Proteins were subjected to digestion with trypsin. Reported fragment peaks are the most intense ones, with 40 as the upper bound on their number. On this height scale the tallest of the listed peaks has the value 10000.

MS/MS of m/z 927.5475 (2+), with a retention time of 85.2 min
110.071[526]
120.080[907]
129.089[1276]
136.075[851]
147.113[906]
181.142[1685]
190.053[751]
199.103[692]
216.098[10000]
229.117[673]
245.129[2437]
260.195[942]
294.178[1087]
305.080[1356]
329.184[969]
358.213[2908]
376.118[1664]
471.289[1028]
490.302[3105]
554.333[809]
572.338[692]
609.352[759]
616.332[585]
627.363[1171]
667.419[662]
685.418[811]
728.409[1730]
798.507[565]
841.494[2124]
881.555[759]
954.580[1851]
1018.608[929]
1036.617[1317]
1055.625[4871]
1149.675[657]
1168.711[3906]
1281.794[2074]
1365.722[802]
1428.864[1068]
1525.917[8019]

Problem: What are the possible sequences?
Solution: TNIPFLLTLLTHPVFK, confident

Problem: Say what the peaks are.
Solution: 147.113 y1, 294.178 y2, 490.302 y4, 627.363 y5, 728.409 y6, 841.494 y7, 954.580 y8, 1055.625 y9, 1168.711 y10, 1281.794 y11, 1428.864 y12, 1525.917 y13, 216.098 b2, 329.184 b3, 245.129 int PF, 358.213 int IPF, 110.071 imm(H), 120.080 imm(F)

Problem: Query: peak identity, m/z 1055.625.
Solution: The ion at m/z 1055.625 is y9, corresponding to the last 9 residues (TLLTHPVFK), charge 1+.

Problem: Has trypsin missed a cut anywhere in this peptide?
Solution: None were missed.

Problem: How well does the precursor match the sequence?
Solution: Expected m/z 927.5480; deviation -0.6 ppm.

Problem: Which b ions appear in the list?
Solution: b2 and b3.